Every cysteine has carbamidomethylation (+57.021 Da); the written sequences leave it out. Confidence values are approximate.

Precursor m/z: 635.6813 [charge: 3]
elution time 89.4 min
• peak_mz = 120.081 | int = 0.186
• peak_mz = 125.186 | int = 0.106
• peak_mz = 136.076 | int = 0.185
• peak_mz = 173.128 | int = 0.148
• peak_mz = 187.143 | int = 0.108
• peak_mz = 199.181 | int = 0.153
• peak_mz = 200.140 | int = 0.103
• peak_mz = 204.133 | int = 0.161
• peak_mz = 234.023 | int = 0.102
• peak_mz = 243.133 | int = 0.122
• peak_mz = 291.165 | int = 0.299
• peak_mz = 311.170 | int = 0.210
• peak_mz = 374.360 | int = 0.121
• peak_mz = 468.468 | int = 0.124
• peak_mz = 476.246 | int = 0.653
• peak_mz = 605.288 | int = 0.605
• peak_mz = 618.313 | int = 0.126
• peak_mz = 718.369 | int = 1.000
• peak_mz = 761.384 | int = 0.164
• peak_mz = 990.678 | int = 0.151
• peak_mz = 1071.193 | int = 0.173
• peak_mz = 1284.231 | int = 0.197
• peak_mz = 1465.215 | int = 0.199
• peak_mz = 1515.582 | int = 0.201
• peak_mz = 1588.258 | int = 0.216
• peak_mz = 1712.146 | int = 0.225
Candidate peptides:
* LTNLFDGLSLLIEANSGK, probable
Modified residues: none | Elemental formula: C85H141N21O28 | Theoretical neutral mass: 1904.0255 Da | Mass error: -1.8 ppm | Matched intensity: 58% | Cleavages seen: 6 of 17 | Protein: DUF5940 domain-containing protein (HMPREF9195_01244, A0AA87TGM3) | Residues: 463-480
Peak labels:
ion	m/z
Imm-F	120.081
a2	187.143
y2	204.133
IE internal	243.133
y3	291.165
b3-H2O	311.170
y5	476.246
y6	605.288
y7	718.369
b7	761.384

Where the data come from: Sample conditions: material: cell pellet. The digestion used trypsin. Instrument | Q Exactive.